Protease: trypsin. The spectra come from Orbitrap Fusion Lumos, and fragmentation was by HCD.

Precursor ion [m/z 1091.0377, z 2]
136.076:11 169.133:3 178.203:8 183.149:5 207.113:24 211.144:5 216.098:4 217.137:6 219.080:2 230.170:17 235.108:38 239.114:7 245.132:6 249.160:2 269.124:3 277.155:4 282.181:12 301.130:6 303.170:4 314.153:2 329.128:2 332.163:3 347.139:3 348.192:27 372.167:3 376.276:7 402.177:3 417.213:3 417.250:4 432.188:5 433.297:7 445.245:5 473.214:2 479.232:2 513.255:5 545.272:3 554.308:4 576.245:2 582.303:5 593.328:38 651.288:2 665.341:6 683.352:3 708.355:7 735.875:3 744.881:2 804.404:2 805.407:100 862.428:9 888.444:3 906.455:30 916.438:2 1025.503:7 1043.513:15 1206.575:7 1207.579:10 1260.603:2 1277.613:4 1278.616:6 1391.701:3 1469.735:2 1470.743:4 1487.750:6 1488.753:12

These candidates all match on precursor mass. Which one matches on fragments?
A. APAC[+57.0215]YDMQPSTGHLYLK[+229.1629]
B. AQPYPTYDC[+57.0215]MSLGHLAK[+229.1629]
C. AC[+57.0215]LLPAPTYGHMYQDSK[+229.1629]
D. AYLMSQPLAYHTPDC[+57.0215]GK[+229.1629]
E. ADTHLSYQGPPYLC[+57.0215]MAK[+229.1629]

Answer: D
b and y ions matched to peaks: 1 for A, 1 for B, 2 for C, 13 for D and 1 for E.

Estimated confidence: 99%
Labelled peaks: 376.276 is y1 | 433.297 is y2 | 593.328 is y3 | 708.355 is y4 | 805.407 is y5 | 906.455 is y6 | 1043.513 is y7 | 1206.575 is y8 | 1277.613 is y9 | 1487.750 is y11 | 235.108 is b2 | 348.192 is b3 | 479.232 is b4 | 888.444 is y6-H2O | 1025.503 is y7-H2O | 1469.735 is y11-H2O | 207.113 is a2 | 183.149 is int(PL-CO) | 211.144 is int(PL) | 216.098 is int(SQ) | 217.137 is int(LM-CO) | 219.080 is int(MS) | 239.114 is int(HT) | 245.132 is int(LM) | 249.160 is int(YL-CO) | 277.155 is int(YL) | 282.181 is int(PLA) | 301.130 is int(YH) | 314.153 is int(LMS-H2O) | 329.128 is int(MSQ-H2O) | 332.163 is int(LMS) | 347.139 is int(MSQ) | 372.167 is int(AYH) | 402.177 is int(YHT) | 445.245 is int(PLAY) | 473.214 is int(AYHT) | 582.303 is int(PLAYH) | 683.352 is int(PLAYHT) | 136.076 is imm(Y) | 230.170 is intact tag | 1207.579 is y8 isotope | 1278.616 is y9 isotope